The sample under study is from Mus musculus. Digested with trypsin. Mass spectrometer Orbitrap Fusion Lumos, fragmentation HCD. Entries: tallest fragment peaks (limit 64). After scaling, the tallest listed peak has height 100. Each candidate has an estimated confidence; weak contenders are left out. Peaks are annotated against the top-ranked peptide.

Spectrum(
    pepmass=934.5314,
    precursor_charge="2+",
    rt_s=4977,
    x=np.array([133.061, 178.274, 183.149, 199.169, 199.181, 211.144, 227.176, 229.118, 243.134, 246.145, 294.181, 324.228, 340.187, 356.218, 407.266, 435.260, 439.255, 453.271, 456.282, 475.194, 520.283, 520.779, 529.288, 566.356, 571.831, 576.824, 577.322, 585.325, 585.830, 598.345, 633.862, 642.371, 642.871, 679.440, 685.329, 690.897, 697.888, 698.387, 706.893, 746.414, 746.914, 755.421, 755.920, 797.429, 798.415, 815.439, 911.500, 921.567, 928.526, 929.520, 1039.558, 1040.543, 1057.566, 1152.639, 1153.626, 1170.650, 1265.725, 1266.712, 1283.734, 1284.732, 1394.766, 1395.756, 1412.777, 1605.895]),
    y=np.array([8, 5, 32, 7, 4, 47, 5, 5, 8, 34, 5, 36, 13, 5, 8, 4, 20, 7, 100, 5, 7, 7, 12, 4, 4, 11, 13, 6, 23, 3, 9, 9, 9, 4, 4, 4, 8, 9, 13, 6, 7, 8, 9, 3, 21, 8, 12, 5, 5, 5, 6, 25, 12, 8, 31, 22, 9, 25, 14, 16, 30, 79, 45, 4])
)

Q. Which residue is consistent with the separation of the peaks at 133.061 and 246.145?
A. The gap amounts to 113.084; the matching residue is leucine or isoleucine (L/I) at residue mass 113.084.

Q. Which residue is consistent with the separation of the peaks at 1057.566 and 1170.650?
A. Between the peaks lies a gap of 113.084, matching leucine or isoleucine (L/I), for which the residue mass is 113.084.

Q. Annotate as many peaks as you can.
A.
133.06: y1
246.15: y2
456.28: y4
585.33: y5
815.44: b7
928.53: b8
1057.57: b9
529.29: b9²⁺
1170.65: b10
585.83: b10²⁺
1283.73: b11
642.37: b11²⁺
1412.78: b12
706.89: b12²⁺
755.42: b13²⁺
229.12: y2-NH3
439.26: y4-NH3
475.19: b4-NH3
685.33: b6-NH3
797.43: b7-H2O
798.42: b7-NH3
911.50: b8-NH3
1039.56: b9-H2O
1040.54: b9-NH3
520.28: b9-H2O²⁺
520.78: b9-NH3²⁺
1152.64: b10-H2O
1153.63: b10-NH3
576.82: b10-H2O²⁺
1265.73: b11-H2O
1266.71: b11-NH3
633.86: b11-NH3²⁺
1394.77: b12-H2O
1395.76: b12-NH3
697.89: b12-H2O²⁺
746.41: b13-H2O²⁺
1605.90: b14-NH3
183.15: PL-CO internal
199.18: LI-CO internal
211.14: PL internal
227.18: LI internal
243.13: LE internal
324.23: PLI internal
340.19: LEP internal
356.22: ILE internal
453.27: LLEP internal
566.36: PLILE internal
679.44: PLILEL internal
577.32: b10-H2O²⁺ M+1
642.87: b11²⁺ M+1
698.39: b12-H2O²⁺ M+1
746.91: b13-H2O²⁺ M+1
755.92: b13²⁺ M+1
1284.73: b11 M+1

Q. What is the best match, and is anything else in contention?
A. {"QPEHPLILELLEPLLN": 0.99}

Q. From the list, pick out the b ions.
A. b7, b8, b9, b10, b11, b12 and b13.

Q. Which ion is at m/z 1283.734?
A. The signal at m/z 1283.734 is annotated b11: the first 11 residues (QPEHPLILELL), charge 1+.